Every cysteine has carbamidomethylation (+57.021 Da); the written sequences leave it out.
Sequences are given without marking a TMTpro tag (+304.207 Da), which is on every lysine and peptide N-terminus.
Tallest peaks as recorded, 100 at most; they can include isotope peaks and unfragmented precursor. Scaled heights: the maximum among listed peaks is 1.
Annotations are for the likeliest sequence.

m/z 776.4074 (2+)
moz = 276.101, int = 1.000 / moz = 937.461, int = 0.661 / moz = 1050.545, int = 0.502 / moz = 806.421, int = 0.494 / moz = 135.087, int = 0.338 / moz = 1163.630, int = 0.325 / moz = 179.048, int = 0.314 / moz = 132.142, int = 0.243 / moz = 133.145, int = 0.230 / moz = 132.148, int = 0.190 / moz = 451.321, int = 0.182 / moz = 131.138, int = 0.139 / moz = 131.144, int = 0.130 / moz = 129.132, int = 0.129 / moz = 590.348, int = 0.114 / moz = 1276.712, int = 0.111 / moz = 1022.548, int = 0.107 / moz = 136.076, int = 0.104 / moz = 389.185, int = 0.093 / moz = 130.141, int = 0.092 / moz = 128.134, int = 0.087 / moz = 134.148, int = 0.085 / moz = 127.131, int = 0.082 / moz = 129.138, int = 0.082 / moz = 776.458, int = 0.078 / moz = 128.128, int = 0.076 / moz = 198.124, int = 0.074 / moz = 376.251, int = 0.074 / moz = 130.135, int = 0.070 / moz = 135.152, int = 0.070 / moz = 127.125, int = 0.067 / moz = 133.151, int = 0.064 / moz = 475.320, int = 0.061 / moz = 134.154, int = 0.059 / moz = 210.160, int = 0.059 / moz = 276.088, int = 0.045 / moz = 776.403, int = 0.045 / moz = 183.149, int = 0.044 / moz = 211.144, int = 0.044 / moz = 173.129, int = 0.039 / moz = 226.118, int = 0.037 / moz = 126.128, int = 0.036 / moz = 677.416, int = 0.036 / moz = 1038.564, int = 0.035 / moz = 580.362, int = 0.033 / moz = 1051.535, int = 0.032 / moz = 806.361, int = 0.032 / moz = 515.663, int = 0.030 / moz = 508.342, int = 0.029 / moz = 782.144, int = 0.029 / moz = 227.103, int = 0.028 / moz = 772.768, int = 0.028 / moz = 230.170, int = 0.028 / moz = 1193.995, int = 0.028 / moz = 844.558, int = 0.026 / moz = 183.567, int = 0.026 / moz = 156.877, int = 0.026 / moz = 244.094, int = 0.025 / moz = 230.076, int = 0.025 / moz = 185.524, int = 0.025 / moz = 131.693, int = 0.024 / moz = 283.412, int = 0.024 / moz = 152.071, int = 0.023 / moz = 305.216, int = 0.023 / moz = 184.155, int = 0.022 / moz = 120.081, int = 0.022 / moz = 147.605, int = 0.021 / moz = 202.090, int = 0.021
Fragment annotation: 179.048: y1 +C | 276.101: y2 +P | 389.185: y3 +L | 376.251: b1 +A | 475.320: b2 +V | 590.348: b3 +D | 806.421: b5 +TD | 937.461: b6 +M | 1050.545: b7 +I | 1163.630: b8 +I | 1276.712: b9 +L | 1022.548: a7 | 776.403: p 2+ | 183.149: LP-CO internal | 211.144: LP internal | 305.216: cleaved tag | 126.128: tag reporter | 127.125: tag reporter | 127.131: tag reporter | 128.128: tag reporter | 128.134: tag reporter | 129.132: tag reporter | 129.138: tag reporter | 130.135: tag reporter | 130.141: tag reporter | 131.138: tag reporter | 131.144: tag reporter | 132.142: tag reporter | 132.148: tag reporter | 133.145: tag reporter | 133.151: tag reporter | 134.148: tag reporter | 134.154: tag reporter | 135.152: tag reporter
Peptide call: AVDTDMIILPC (high)
Mods: only the fixed ones
Chemical formula: C61[13C]7H115N13[15N]2O21S2
Calculated monoisotopic mass: 1550.8009 Da
Precursor error: -0.4 ppm
Intensity explained: 78%
Bonds covered: 9 of 10
Source protein: Zinc finger ZZ-type and EF-hand domain-containing protein 1 (Zzef1, Q5SSH7)
Species: Mus musculus
Precursor neutral mass: 1550.800 Da
Cleavage: one end was not made by the enzyme
Order not shown by the fragments: T4-D5

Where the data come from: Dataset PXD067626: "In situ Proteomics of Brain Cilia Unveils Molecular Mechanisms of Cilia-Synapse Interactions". The sample analysed here came from Mus musculus. The digest was prepared with trypsin. Fragmented by HCD.